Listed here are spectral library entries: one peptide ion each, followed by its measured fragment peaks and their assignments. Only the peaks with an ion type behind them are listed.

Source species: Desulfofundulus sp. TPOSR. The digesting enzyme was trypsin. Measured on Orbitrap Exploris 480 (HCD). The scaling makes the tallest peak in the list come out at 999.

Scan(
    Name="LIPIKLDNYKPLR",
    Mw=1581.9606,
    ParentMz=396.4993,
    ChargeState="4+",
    Mz=[573.837,199.181,452.940,385.258,183.150,630.379,509.790,1018.574,905.487,513.353,175.120,339.957,227.176,565.324,211.145,136.077,790.453,340.206,676.411,193.133,242.187,621.869,420.590,357.215,368.233,567.354,681.400,292.168,452.328,564.834,101.108],
    h=[999,808,711,683,591,300,210,192,185,166,142,141,135,121,101,91,86,69,67,56,45,41,41,39,36,36,31,30,29,29,25],
    ann=["y9++","a2","y11+++","y3","int(IP-CO)","y10++","y8++","y8","y7","y4","y1","y11++++","b2","y9-NH3++","int(IP)","immonium Y","y6","y11++++ isotope","y5","y3++","int(IK)","y10-NH3++","y10+++","int(KLD)","y3-NH3","int(PIKLD)","int(PIKLDN)","int(YK)","int(IPIK)","y9-H2O++","immonium K"]
)
Probability: 0.99

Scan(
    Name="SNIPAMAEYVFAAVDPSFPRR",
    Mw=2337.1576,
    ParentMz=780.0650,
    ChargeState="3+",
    Mz=[202.083,1012.513,759.429,675.677,675.344,963.987,862.948,380.217,762.899,175.119,315.169,663.287,185.057,827.431,742.403,300.141,585.318,681.365,631.836,500.221],
    h=[999,940,625,219,159,156,155,148,95,80,78,71,67,53,52,45,43,43,41,40],
    ann=["b2","y18++","y6","y18+++ isotope","y18+++","y17++","y15++","y6++","y13++","y1","b3","int(PAMAEY)","b2-NH3","y14++","y6-NH3","int(PAM)","int(PSFPR)","y12++","y11++","int(PAMAE)"]
)
Probability: 0.99

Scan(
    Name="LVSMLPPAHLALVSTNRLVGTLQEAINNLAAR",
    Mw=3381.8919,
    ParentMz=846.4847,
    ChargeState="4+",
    Mz=[947.539,947.207,185.165,658.367,213.161,771.448,1057.595,971.536,300.193,544.322,842.488,985.221,1371.781,317.194,1100.598,1099.590,219.082,332.165,1162.670,413.222,516.321,282.186,977.558,431.233,1420.308,246.157,918.525],
    h=[999,452,310,202,140,117,115,111,89,85,81,70,59,58,52,50,48,47,42,41,40,37,36,34,34,33,32],
    ann=["b27+++ isotope","b27+++","a2","y6","b2","y7","y30+++","y9","b3","b5","y8","b28+++","y26++","y3","y10 isotope","y10","int(SM)","int(SML)","y22++","b4-H2O","a5","b3-H2O","y18++","b4","b27++","y2","y17-NH3++"]
)
Probability: 0.99

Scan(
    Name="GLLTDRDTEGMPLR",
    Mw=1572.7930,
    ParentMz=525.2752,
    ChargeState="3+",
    Mz=[645.812,143.119,175.120,171.114,573.323,385.260,102.055,693.356,595.289,693.846,537.774,104.054,636.804],
    h=[999,794,432,426,234,210,206,182,164,140,131,115,87],
    ann=["y11++","a2","y1","b2","y5","y3","immonium E","y12-H2O++","b11++","y12-NH3++","y9++","immonium M","y11-H2O++"]
)
Probability: 0.99

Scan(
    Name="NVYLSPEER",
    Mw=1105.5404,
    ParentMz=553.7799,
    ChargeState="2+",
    Mz=[893.441,186.125,730.377,617.292,214.120,136.076,530.258,377.183,175.120,304.164,513.235,102.056,600.264],
    h=[999,848,413,409,312,188,166,143,122,66,57,35,32],
    ann=["y7","a2","y6","y5","b2","immonium Y","y4","b3","y1","y2","y4-NH3","immonium E","y5-NH3"]
)
Probability: 0.99